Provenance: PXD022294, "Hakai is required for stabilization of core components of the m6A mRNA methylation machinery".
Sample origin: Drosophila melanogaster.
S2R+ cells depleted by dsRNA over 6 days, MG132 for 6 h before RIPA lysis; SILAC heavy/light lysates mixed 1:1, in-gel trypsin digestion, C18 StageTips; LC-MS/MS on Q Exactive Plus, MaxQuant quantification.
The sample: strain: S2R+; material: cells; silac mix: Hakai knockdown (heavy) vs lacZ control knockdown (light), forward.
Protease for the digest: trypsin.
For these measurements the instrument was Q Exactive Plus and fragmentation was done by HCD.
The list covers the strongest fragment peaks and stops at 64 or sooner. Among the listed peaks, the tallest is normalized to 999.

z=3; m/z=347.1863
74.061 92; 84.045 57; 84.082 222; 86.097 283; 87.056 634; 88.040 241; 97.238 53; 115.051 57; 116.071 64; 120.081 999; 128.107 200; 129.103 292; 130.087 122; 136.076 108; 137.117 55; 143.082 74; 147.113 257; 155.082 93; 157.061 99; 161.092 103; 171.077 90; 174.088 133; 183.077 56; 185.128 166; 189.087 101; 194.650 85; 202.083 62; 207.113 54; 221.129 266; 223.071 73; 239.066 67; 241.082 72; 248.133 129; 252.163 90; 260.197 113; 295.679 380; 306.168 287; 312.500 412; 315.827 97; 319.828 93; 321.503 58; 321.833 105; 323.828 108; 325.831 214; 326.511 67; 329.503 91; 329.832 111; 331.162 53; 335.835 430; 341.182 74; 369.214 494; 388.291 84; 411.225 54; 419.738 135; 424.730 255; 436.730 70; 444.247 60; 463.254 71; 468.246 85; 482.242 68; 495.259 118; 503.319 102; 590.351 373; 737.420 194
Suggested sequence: NSTFSDKLK - secure, 99%
Chemical formula: C45H74N12O16
Monoisotopic mass: 1038.5346 Da
Mass error: +2.4 ppm
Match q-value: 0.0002
From protein: transketolase (Tkt, Q9VHN7)
Neutral mass: 1038.537 Da
Annotated peaks: 74.061 [y1++], 84.082 [immonium K-NH3], 86.097 [immonium L/I], 87.056 [a1], 88.040 [immonium D], 120.081 [immonium F], 129.103 [y1-H2O], 130.087 [y1-NH3], 147.113 [y1], 161.092 [internal-ST-CO], 171.077 [internal-ST-H2O], 174.088 [a2], 189.087 [internal-ST], 194.650 [y3++], 202.083 [b2], 252.163 [y4++], 260.197 [y2], 295.679 [y5++], 331.162 [internal-SDK], 341.182 [parent-H2O+++], 369.214 [y6++], 388.291 [y3], 411.225 [y7-NH3++], 419.738 [y7++], 444.247 [internal-SDKL], 463.254 [y8++], 503.319 [y4], 590.351 [y5], 737.420 [y6]